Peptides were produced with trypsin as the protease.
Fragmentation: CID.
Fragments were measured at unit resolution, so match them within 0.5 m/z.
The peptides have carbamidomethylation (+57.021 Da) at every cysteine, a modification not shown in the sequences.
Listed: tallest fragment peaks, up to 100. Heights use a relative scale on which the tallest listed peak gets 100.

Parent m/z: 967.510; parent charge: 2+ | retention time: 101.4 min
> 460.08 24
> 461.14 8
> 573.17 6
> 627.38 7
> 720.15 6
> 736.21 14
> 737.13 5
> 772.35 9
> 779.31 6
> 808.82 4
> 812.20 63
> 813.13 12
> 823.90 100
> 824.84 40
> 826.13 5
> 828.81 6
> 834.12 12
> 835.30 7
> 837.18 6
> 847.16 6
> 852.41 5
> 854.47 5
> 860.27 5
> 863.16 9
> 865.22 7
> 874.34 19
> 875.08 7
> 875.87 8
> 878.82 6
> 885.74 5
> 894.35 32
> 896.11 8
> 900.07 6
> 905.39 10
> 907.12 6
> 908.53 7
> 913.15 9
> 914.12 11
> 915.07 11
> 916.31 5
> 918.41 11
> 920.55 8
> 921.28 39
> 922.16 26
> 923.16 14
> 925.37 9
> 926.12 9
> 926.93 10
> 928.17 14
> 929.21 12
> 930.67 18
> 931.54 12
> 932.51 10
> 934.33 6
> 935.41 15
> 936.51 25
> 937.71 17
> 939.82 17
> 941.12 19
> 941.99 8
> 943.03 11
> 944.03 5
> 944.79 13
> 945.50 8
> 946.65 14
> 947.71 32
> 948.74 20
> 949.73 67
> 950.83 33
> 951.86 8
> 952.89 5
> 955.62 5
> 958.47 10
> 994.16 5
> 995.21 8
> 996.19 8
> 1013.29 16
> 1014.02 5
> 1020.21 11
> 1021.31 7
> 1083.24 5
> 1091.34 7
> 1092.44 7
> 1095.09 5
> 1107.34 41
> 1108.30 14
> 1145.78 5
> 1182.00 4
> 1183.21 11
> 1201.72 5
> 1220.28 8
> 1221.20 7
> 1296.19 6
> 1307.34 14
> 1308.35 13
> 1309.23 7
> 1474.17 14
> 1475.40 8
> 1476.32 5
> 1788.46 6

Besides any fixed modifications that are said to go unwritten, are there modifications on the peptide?
None.

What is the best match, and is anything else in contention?
- DATPEISEAVSNFLSLIK, 0.99

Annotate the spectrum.
460.08: y4 | 461.14: y4 iso1 | 573.17: y5 | 720.15: y6 | 823.90: y15^2+ | 834.12: y7 | 835.30: y7 iso1 | 874.34: y16^2+ | 896.11: b9-H2O | 914.12: b9 | 921.28: y8 | 922.16: y8 iso1 | 958.47: p-H2O^2+ | 995.21: b10-H2O | 1013.29: b10 | 1020.21: y9 | 1021.31: y9 iso1 | 1091.34: y10 | 1220.28: y11 | 1221.20: y11 iso1 | 1307.34: y12 | 1308.35: y12 iso1

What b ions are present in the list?
b9 and b10.